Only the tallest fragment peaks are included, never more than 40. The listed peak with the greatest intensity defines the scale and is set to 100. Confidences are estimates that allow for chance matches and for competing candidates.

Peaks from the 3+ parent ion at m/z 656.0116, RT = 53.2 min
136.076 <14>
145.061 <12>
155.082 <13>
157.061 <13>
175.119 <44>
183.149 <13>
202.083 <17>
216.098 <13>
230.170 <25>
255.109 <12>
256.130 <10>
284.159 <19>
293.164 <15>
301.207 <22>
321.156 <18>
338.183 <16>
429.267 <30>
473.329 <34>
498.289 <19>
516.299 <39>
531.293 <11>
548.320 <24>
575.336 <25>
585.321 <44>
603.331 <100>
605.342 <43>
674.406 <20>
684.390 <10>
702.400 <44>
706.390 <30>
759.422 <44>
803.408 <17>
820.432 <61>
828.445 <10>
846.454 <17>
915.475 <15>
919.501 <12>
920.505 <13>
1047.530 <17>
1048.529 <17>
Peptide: (tmt)-AQSSVGSSNVNTGPLYR (secure, 99%)
Formula: C80[13C]4H137N24[15N]O29 | Theoretical neutral mass: 1965.0119 Da | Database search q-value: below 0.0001 | Taxon: Drosophila melanogaster | Order not shown by the fragments: S8-N9, P14-L15
Annotation: y(1) (175.12), y(2) (338.18), y(4) (548.32), y(5) (605.34), y(6) (706.39), y(7) (820.43), y(8) (919.50), b(1) (301.21), b(2) (429.27), b(3) (516.30), b(4) (603.33), b(5) (702.40), b(6) (759.42), b(7) (846.45), b(9) (1047.53), y(2)-NH3 (321.16), y(4)-NH3 (531.29), y(7)-NH3 (803.41), b(3)-H2O (498.29), b(4)-H2O (585.32), b(5)-H2O (684.39), b(7)-H2O (828.45), b(8)-H2O (915.48), a(4) (575.34), a(5) (674.41), int. GS (145.06), int. GP (155.08), int. SN (202.08), int. QS (216.10), int. TGP (256.13), imm Y (136.08), intact tag (230.17), y(8)+i (920.51), b(9)+i (1048.53)

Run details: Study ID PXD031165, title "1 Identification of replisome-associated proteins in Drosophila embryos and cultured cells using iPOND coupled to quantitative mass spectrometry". Organism of origin: Drosophila melanogaster. Recorded for this sample: extract: iPOND streptavidin pull-down of EdU-labelled nascent chromatin; multiplexed conditions: EdU pulse and thymidine chase replicates. enzyme=trypsin. The fragments were produced by HCD.